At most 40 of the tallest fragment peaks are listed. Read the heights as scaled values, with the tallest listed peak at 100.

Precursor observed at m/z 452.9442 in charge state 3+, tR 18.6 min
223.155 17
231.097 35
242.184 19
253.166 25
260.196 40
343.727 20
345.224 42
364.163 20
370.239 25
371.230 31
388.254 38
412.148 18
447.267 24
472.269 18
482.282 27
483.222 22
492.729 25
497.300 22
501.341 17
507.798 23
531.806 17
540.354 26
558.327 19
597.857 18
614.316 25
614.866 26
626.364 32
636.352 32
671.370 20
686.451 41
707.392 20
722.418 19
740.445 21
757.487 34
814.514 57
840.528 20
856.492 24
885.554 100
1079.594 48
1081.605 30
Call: KLTEAGAK(cam)IQIK
Reliability: very likely
Modified residues: carbamidomethylation on K8; Molecular formula: C60H109N17O18; Precursor error: -2.1 ppm; Backbone bonds with an ion: 10 of 11; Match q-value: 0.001; Protein: Large ribosomal subunit protein bL12 (rplL, B8GZW2); Precursor neutral mass: 1355.811 Da
Annotation:
int TE 231.097
b2 242.184
y2 260.196
y5 2+ 343.727
y3-NH3 371.230
y3 388.254
prec-NH3 3+ 447.267
b4 472.269
y4 501.341
y9 2+ 507.798
y10 2+ 558.327
y11 2+ 614.866
b7 671.370
y5 686.451
y6 757.487
y7 814.514
b8 856.492
y8 885.554

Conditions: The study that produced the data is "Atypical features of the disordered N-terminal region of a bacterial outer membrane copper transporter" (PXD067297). The material is from Caulobacter vibrioides NA1000. Conditions of this sample: strain: NA1000; medium: PYE. Digest: trypsin. The instrument used was timsTOF Pro.